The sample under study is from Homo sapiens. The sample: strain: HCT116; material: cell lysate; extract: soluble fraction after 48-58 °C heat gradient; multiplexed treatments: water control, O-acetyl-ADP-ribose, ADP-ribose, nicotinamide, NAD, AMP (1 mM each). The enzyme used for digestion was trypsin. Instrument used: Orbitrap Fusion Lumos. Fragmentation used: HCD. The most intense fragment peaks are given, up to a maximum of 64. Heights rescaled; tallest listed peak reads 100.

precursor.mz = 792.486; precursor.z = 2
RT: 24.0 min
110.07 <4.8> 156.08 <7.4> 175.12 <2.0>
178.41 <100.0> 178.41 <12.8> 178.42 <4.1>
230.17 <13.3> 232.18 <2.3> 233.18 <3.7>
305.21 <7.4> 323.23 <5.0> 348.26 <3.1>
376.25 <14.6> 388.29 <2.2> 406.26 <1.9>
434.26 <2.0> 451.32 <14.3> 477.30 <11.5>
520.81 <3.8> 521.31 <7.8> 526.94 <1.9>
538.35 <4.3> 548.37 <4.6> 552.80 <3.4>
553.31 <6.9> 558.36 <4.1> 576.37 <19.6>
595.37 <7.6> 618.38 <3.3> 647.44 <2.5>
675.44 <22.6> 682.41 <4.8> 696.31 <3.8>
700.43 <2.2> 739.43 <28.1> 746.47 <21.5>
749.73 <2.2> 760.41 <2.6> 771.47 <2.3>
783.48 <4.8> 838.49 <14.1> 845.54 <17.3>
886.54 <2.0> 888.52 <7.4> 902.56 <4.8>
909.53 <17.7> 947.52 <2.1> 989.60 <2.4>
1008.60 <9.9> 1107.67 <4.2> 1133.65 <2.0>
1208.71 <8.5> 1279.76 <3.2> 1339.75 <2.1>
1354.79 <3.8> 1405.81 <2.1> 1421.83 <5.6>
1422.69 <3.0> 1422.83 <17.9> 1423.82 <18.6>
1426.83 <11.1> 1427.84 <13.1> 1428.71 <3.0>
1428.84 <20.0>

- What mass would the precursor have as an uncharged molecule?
  Subtract 1.00728 from the m/z and multiply the result by 2: 1582.957 Da.

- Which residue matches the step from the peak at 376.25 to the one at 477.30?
  With a residue mass of 101.05, threonine (T) matches the gap of 101.05.

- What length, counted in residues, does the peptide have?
  Number of residues: 11.

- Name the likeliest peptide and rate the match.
  (+304.21)-ATVVAVGSGSK(+304.21)
Confidence in the match: 99%

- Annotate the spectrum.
  tag ion	305.21
a1+	348.26
b1+	376.25
y1+	451.32
b2+	477.30
y2+	538.35
a3+	548.37
b3-H2O+	558.36
b3+	576.37
y3+	595.37
a4+	647.44
b4+	675.44
y4+	682.41
y5+	739.43
b5+	746.47
precursor-H2O++	783.48
y6+	838.49
b6+	845.54
b7+	902.56
y7+	909.53
b8+	989.60
y8+	1008.60
y9+	1107.67
b10+	1133.65
y10+	1208.71

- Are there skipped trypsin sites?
  Zero missed sites.

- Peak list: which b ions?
  b1, b2, b3, b4, b5, b6, b7, b8 and b10.

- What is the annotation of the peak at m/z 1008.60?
  The peak at m/z 1008.60 comes from y8+, that is, the last 8 residues (VAVGSGSK), charge 1+.

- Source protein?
  10 kDa heat shock protein, mitochondrial (HSPE1, P61604), residues 44 to 54.